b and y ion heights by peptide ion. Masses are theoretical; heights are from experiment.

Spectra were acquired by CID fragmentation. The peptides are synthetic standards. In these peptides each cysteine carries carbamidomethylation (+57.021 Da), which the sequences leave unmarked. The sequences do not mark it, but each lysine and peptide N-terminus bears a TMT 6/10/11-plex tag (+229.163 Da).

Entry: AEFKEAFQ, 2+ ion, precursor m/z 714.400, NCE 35
(294.145) 2 y2
(301.207) 8 b1
(430.250) 15 b2
(467.792) 9 b4^2
(494.225) 1 y4
(499.779) 17 y6^2
(532.313) 47 b5^2
(567.832) 69 b6^2
(577.318) 5 b3
(641.366) 100 b7^2
(851.482) 5 y5
(934.576) 3 b4
(998.551) 10 y6
(1063.619) 2 b5
(1127.593) 8 y7
(1134.656) 4 b6
(1281.724) 2 b7

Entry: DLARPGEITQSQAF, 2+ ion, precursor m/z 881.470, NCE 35
(345.197) 14 b1
(458.281) 4 b2
(484.772) 4 b7^2
(529.318) 4 b3
(541.314) 2 b8^2
(580.273) 1 y5
(591.838) 2 b9^2
(655.867) 13 b10^2
(681.320) 1 y6
(685.419) 20 b4
(699.383) 18 b11^2
(763.412) 100 b12^2
(782.472) 2 b5
(798.931) 86 b13^2
(839.494) 2 b6
(968.536) 9 b7
(1077.521) 10 y10
(1081.620) 6 b8
(1182.668) 5 b9
(1233.622) 5 y11
(1304.659) 5 y12
(1310.727) 7 b10
(1397.759) 6 b11
(1417.743) 16 y13
(1525.817) 1 b12

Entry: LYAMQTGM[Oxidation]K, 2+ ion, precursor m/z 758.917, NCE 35
(343.254) 100 b1
(506.318) 100 b2
(577.355) 100 b3
(681.380) 50 y4
(708.395) 100 b4
(836.454) 100 b5
(937.501) 50 b6
(940.479) 50 y6
(1011.516) 50 y7
(1174.580) 100 y8

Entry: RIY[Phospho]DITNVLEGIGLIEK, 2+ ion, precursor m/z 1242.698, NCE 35
(376.276) 17 y1
(386.271) 2 b1
(499.355) 2 b2
(505.318) 16 y2
(544.332) 1 y8^2
(600.874) 3 y9^2
(618.402) 13 y3
(642.831) 5 b8^2
(699.373) 3 b9^2
(707.429) 2 y11^2
(731.486) 7 y4
(742.385) 3 b3
(757.953) 1 y12^2
(763.895) 2 b10^2
(788.508) 44 y5
(792.405) 5 b11^2
(814.495) 3 y13^2
(848.947) 5 b12^2
(857.412) 56 b4
(877.458) 6 b13^2
(901.592) 9 y6
(934.000) 4 b14^2
(958.613) 59 y7
(970.496) 13 b5
(990.542) 3 b15^2
(993.524) 2 y15^2
(1050.066) 8 y16^2
(1055.063) 6 b16^2
(1071.544) 10 b6
(1087.656) 42 y8
(1185.587) 100 b7
(1200.740) 44 y9
(1284.655) 19 b8
(1299.808) 20 y10
(1397.739) 17 b9
(1413.851) 14 y11
(1514.899) 17 y12
(1526.782) 31 b10
(1583.803) 5 b11
(1627.983) 40 y13
(1696.887) 24 b12
(1743.010) 4 y14
(1753.909) 4 b13
(1866.993) 5 b14
(1980.077) 9 b15

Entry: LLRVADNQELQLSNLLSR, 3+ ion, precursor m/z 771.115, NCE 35
(262.151) 2 y2
(306.723) 5 b3^2
(343.254) 12 b1
(356.258) 1 b4^2
(375.235) 3 y3
(391.776) 3 b5^2
(401.743) 1 y7^2
(449.290) 100 b6^2
(456.338) 13 b2
(488.319) 4 y4
(506.311) 10 b7^2
(570.340) 21 b8^2
(586.835) 1 y10^2
(602.362) 8 y5
(612.439) 4 b3
(634.862) 78 b9^2
(650.865) 1 y11^2
(689.394) 35 y6
(691.404) 27 b10^2
(707.886) 4 y12^2
(711.508) 3 b4
(755.433) 55 b11^2
(782.545) 2 b5
(800.918) 2 y14^2
(802.478) 34 y7
(811.975) 22 b12^2
(855.491) 10 b13^2
(897.572) 8 b6
(912.512) 26 b14^2
(928.503) 2 y16^2
(930.537) 30 y8
(969.055) 12 b15^2
(985.045) 12 y17^2
(1011.615) 4 b7
(1025.597) 8 b16^2
(1043.621) 28 y9
(1069.113) 10 b17^2
(1139.673) 3 b8
(1172.663) 8 y10
(1268.716) 7 b9
(1300.722) 2 y11
(1381.800) 4 b10
(1414.765) 29 y12
(1509.859) 2 b11

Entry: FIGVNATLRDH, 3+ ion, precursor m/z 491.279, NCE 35
(156.077) 10 y1
(214.106) 4 y3^2
(270.648) 5 y4^2
(271.104) 10 y2
(321.172) 22 y5^2
(356.690) 18 y6^2
(377.239) 10 b1
(413.712) 44 y7^2
(427.205) 21 y3
(463.246) 5 y8^2
(540.289) 53 y4
(547.344) 79 b3
(548.299) 25 y10^2
(601.366) 21 b9^2
(641.337) 79 y5
(646.413) 62 b4
(658.880) 100 b10^2
(712.374) 29 y6
(760.456) 36 b5
(826.417) 19 y7
(831.493) 12 b6
(932.540) 3 b7

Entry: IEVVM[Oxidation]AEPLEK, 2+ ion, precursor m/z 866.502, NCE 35
(343.254) 20 b1
(376.276) 33 y1
(458.271) 1 y6^2
(472.297) 33 b2
(505.318) 12 y2
(571.365) 33 b3
(618.402) 3 y3
(630.857) 1 y9^2
(670.434) 43 b4
(695.378) 1 y10^2
(715.455) 100 y4
(817.469) 19 b5
(844.498) 39 y5
(888.506) 14 b6
(915.535) 19 y6
(1017.549) 48 b7
(1062.570) 23 y7
(1114.602) 2 b8
(1161.639) 19 y8
(1227.686) 6 b9
(1260.707) 13 y9
(1356.728) 16 b10
(1389.750) 14 y10

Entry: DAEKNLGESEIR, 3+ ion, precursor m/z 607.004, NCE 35
(175.119) 1 y1
(288.203) 24 y2
(345.197) 5 b1
(451.771) 3 b4^2
(504.278) 7 y4
(508.792) 7 b5^2
(545.277) 4 b3
(565.335) 11 b6^2
(593.845) 5 b7^2
(637.867) 5 y9^2
(658.367) 25 b8^2
(690.342) 4 y6
(701.883) 7 b9^2
(702.388) 7 y10^2
(737.907) 12 y11^2
(766.404) 100 b10^2
(803.426) 2 y7
(822.946) 15 b11^2

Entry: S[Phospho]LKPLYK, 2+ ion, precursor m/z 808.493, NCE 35
(376.276) 8 y1
(397.169) 1 b1
(539.339) 3 y2
(610.413) 5 y6^2
(620.859) 100 b6^2
(652.423) 2 y3
(749.476) 12 y4
(867.510) 4 b3
(1106.734) 2 y5
(1219.818) 2 y6
(1240.711) 2 b6